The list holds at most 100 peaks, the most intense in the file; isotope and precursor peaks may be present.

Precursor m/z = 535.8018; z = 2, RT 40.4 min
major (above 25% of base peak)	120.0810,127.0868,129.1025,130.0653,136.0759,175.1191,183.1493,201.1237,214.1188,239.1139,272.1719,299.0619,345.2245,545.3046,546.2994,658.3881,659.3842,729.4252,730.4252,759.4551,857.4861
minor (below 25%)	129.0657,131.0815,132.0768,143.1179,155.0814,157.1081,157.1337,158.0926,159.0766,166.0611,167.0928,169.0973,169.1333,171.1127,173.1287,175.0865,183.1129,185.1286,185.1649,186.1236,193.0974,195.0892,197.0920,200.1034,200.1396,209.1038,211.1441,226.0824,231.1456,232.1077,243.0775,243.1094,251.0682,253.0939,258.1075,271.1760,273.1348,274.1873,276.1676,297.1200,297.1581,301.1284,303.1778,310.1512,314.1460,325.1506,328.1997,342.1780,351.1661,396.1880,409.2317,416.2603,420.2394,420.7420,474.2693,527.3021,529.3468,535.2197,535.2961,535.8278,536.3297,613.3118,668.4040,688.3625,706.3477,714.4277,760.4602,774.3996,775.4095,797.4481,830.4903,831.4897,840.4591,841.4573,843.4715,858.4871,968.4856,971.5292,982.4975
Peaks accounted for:
y1 +R: 175.1191
y3 +GL: 345.2245
y4 +E: 474.2693
y5 +A: 545.3046
y6 +L: 658.3881
y7 +A: 729.4252
y8 +Q: 857.4861
y9 +N: 971.5292
b2 +VN: 214.1188
b3 +Q: 342.1780
y1-18: 157.1081
y1-17: 158.0926
y2-17: 271.1760
y3-17: 328.1997
y8-17: 840.4591
y8-18^2: 420.2394
b2-17: 197.0920
b3-17: 325.1506
b4-17: 396.1880
a2: 186.1236
int(AEG): 258.1075
int(NQA): 314.1460
y8-18^2 isotope: 420.7420
y7 isotope: 730.4252
y8-17 isotope: 841.4573
y8 isotope: 858.4871
Best match: VNQALAEGLR, probability 0.99
PTMs: none | Formula: C45H79N15O15 | Calculated monoisotopic mass: 1069.5880 Da | Share of listed intensity explained: 39% | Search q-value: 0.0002 | From protein: Spindle pole body component (PTSG_01023, F2TY62) | Location: 125-134 | Taxon: Salpingoeca rosetta | Precursor neutral mass: 1069.589 Da | Residues the ladder does not order: G8-L9

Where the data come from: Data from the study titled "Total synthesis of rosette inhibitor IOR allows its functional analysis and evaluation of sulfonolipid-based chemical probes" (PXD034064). Cleavage enzyme: trypsin.